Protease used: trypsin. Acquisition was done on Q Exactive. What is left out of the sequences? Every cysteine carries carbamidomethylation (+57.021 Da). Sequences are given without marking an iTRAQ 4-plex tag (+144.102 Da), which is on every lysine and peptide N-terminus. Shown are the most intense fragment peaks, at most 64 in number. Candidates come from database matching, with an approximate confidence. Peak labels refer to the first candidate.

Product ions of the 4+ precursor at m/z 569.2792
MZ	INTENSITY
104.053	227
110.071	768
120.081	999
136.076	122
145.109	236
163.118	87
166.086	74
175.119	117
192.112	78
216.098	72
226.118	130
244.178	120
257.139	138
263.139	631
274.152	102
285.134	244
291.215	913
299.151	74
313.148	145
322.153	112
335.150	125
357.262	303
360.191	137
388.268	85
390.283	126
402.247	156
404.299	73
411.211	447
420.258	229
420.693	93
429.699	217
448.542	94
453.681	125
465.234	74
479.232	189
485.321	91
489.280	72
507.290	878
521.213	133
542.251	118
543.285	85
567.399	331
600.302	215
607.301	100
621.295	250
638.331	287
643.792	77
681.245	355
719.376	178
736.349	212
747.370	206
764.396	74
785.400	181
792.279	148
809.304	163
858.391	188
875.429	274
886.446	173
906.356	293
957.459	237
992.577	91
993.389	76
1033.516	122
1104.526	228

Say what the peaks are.
291.22 is y(1), 420.26 is y(2), 507.29 is y(3), 638.33 is y(4), 785.40 is y(5), 886.45 is y(6), 1033.52 is y(7), 274.15 is b(1), 411.21 is b(2), 542.25 is b(3), 322.15 is b(4)^2+, 858.39 is b(6), 429.70 is b(6)^2+, 957.46 is b(7), 479.23 is b(7)^2+, 1104.53 is b(8), 621.30 is b(9)^2+, 402.25 is y(2)-H2O, 489.28 is y(3)-H2O, 313.15 is b(4)-H2O^2+, 420.69 is b(6)-H2O^2+, 736.35 is b(11)-H2O^2+, 216.10 is int. TN, 257.14 is int. FH-CO, 285.13 is int. FH, 104.05 is Imm-M, 110.07 is Imm-H, 120.08 is Imm-F, 145.11 is whole tag

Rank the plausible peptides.
EHMTTNVFHFTFMSEK, firm

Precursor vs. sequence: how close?
The m/z should be 569.2786 in theory, so the error is +1.1 ppm.

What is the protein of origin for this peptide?
Acyl-coenzyme A thioesterase 9, mitochondrial (Acot9, Q9R0X4), residues 384 to 399; number of other genes with the same peptide: 1.

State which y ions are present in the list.
y1, y2, y3, y4, y5, y6 and y7.

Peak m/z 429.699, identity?
m/z 429.699: b(6)^2+, the first 6 residues (EHMTTN), charge 2+.